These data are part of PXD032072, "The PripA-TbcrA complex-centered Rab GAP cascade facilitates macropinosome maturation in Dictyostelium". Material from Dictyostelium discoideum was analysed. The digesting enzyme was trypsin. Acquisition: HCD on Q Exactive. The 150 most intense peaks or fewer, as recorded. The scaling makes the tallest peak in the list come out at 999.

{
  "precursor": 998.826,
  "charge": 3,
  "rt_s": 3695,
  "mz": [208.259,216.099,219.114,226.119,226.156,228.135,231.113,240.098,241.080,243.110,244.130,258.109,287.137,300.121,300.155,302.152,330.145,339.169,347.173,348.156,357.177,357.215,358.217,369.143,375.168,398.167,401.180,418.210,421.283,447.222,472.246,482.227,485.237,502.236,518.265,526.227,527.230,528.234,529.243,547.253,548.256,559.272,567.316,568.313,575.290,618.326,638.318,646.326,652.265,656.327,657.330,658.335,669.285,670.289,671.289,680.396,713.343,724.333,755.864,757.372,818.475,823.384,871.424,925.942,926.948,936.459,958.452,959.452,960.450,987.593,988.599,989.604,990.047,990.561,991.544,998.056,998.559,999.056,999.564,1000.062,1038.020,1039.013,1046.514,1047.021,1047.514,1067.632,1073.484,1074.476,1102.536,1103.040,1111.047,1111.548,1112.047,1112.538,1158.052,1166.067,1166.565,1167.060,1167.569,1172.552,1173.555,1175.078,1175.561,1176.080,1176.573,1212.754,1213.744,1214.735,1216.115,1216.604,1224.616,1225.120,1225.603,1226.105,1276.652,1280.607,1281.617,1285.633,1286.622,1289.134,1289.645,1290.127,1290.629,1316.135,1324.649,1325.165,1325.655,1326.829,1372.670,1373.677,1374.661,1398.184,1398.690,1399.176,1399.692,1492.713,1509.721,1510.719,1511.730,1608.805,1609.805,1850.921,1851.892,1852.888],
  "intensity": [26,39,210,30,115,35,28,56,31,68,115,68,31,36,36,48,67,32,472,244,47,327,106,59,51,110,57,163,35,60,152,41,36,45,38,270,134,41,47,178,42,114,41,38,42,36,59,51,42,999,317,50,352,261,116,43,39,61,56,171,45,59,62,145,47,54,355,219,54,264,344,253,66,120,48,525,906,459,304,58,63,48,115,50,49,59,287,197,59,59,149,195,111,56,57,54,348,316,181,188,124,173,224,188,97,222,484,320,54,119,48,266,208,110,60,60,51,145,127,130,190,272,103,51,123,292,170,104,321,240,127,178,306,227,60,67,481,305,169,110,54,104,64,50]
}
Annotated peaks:
- y(2) +N[Ammonia-loss]K, 244.130
- y(3) +L, 357.215
- y(4) +D, 472.246
- y(5) +S, 559.272
- y(6) +P, 656.327
- y(7) +T, 757.372
- y(8) +N, 871.424
- y(9) +S, 958.452
- y(10) +D, 1073.484
- y(11) +V, 1172.552
- y(12) +L, 1285.633
- y(13) +S, 1372.670
- y(14) +H, 1509.721
- y(15) +V, 1608.805
- y(17) +NQ, 1850.921
- y(17)(2+), 925.942
- y(19)(2+) +QL, 1046.514
- y(20)(2+) +E, 1111.047
- y(21)(2+) +Q, 1175.078
- y(22)(2+) +V, 1224.616
- y(23)(2+) +E, 1289.134
- y(24)(2+) +A, 1324.649
- y(25)(2+) +F, 1398.184
- b(3) +AQF, 347.173
- b(4) +A, 418.210
- b(5) +E, 547.253
- b(6) +V, 646.326
- y(2)-18, 226.119
- y(6)-18, 638.318
- y(14)-17, 1492.713
- y(19)-17(2+), 1038.020
- y(20)-17(2+), 1102.536
- y(21)-18(2+), 1166.067
- y(21)-17(2+), 1166.565
- y(22)-17(2+), 1216.115
- y(23)-17(2+), 1280.607
- y(24)-17(2+), 1316.135
- b(3)-17, 330.145
- b(4)-17, 401.180
- b(5)-18, 529.243
- a(6), 618.326
- NT internal, 216.099
- FA internal, 219.114
- VQ internal, 228.135
- QE-18 internal, 240.098
- NQ internal, 243.110
- QE internal, 258.109
- PSD internal, 300.121
- AEV internal, 300.155
- EVQ-18 internal, 339.169
- FAE internal, 348.156
- EVQ internal, 357.177
- VQEQ internal, 485.237
- y(3) 13C, 358.217
- b(5) 13C, 548.256
- y(6) 13C, 657.330
- y(6) 13C2, 658.335
- y(9) 13C, 959.452
- y(9) 13C2, 960.450
- y(19)(2+) 13C, 1047.021
- y(19)(2+) 13C2, 1047.514
- y(20)-17(2+) 13C, 1103.040
- y(20)(2+) 13C, 1111.548
- y(20)(2+) 13C2, 1112.047
- y(21)-17(2+) 13C, 1167.060
- y(21)-17(2+) 13C2, 1167.569
- y(11) 13C, 1173.555
- y(23)(2+) 13C, 1289.645
- y(13) 13C, 1373.677
- y(25)(2+) 13C, 1398.690
- y(14) 13C, 1510.719
- y(14) 13C2, 1511.730
- y(15) 13C, 1609.805
Possible peptides:
#1 AQFAEVQEQLNQVHSLVDSNTPSDLN[Ammonia-loss]K | more likely than not, 75%
Observed mass: 2993.456 Da